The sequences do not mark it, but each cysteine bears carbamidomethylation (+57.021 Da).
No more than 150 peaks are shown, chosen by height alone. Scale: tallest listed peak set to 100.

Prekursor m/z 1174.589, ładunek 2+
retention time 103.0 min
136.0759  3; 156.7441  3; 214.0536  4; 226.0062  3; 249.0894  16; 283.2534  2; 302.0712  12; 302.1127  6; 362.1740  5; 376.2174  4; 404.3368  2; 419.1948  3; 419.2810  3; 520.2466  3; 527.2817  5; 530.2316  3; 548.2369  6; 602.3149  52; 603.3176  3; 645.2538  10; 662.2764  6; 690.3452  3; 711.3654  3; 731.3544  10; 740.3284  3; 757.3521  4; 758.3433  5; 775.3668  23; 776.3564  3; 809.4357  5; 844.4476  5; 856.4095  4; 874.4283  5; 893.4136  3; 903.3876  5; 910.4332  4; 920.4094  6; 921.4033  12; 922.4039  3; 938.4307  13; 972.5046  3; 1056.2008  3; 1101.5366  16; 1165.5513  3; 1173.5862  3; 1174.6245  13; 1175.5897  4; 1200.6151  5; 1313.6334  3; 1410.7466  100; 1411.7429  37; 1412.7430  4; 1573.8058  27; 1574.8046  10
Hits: {"TM[Oxidation]LGENLYPLVEQLEPESAAK": 0.99}
Mods: oxidation on M2
Elemental formula: C103H166N24O36S
Calculated monoisotopic mass: 2347.1617 Da
Bond coverage: 14 of 20
Measured neutral mass: 2347.163 Da
Ions assigned:
- 1410.7466: y13+
- 602.3149: y6+
- 1411.7429: y13+ M+1
- 1573.8058: y14+
- 775.3668: b7+
- 249.0894: b2+
- 1101.5366: y10+
- 938.4307: b8+
- 921.4033: b8-NH3+
- 645.2538: b6-NH3+
- 731.3544: y7+
- 1574.8046: y14+ M+1
- 662.2764: b6+
- 548.2369: b5+
- 920.4094: b8-H2O+
- 758.3433: b7-NH3+
- 1200.6151: y11+
- 362.1740: b3+
- 844.4476: y8+
- 874.4283: b8-CH4SO+
- 376.2174: y4+
- 757.3521: b7-H2O+
- 1412.7430: y13+ M+2
- 910.4332: a8+
- 972.5046: y9+
- 922.4039: b8-NH3+ M+1
- 136.0759: immonium Y
- 711.3654: b7-CH4SO+
- 603.3176: y6+ M+1
- 520.2466: a5+
- 419.1948: b4+
- 530.2316: b5-H2O+

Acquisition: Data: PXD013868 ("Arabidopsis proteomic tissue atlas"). Organism: Arabidopsis thaliana. Proteins were cut into peptides with trypsin. The instrument in this experiment was Q Exactive HF; ions were fragmented by HCD.